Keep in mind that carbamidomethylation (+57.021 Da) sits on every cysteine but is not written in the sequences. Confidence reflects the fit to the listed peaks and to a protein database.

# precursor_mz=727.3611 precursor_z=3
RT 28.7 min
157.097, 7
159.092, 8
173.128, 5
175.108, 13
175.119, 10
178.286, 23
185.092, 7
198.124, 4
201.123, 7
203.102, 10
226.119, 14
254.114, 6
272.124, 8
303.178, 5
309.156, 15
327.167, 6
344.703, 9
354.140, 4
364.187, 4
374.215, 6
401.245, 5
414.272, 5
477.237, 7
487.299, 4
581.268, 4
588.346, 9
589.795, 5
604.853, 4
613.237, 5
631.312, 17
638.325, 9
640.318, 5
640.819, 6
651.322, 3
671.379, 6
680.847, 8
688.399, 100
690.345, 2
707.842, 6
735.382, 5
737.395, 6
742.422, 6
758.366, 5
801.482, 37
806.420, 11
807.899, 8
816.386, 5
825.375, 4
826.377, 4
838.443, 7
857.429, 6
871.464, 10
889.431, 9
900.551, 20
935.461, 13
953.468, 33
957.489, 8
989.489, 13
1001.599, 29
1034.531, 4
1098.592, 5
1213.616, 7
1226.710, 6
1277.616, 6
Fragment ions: 175.119: y1 +R, 303.178: y2 +Q, 374.215: y3 +A, 487.299: y4 +L, 588.346: y5 +T, 735.382: y6 +M(ox), 806.420: y7 +A, 935.461: y8 +E, 1034.531: y9 +V, 1277.616: y11 +DQ, 707.842: y12++ +H, 758.366: y13++ +T, 807.899: y14++ +V, 889.431: y15++ +Y, 989.489: y17++ +SL, 203.102: b2 +TT, 671.379: y6-CH4SO, 742.422: y7-CH4SO, 871.464: y8-CH4SO, 1098.592: y10-CH4SO, 1213.616: y11-CH4SO, 857.429: y15-CH4SO++, 957.489: y17-CH4SO++, 185.092: b2-H2O, 272.124: b3-H2O, 175.108: a2, 354.140: int. THD, 364.187: int. SLY
Candidates, best first:
#1 TTSLYVTHDQVEAM(ox)TLAQR (confident, 99%)
Share of listed intensity explained: 32%
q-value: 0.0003
Source protein: sn-glycerol-3-phosphate import ATP-binding protein UgpC (ugpC, Q8X6U5)
Protein's organism: Escherichia coli
Measured neutral mass: 2179.061 Da
Residues the ladder does not order: S3-L4, D9-Q10

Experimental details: Species: Escherichia coli. Sample conditions: run type: fraction series; strain: K12; material: affinity pull-down eluate from cell lysate; genotype: SPA-tagged nusG; treatment: anti-FLAG pull-down, bait NusG; extract: sulfo-SDA crosslinked tryptic peptides, peptide size exclusion fraction; fraction: SEC fraction 08. Proteins were proteolysed with trypsin. Run on Orbitrap Fusion Lumos.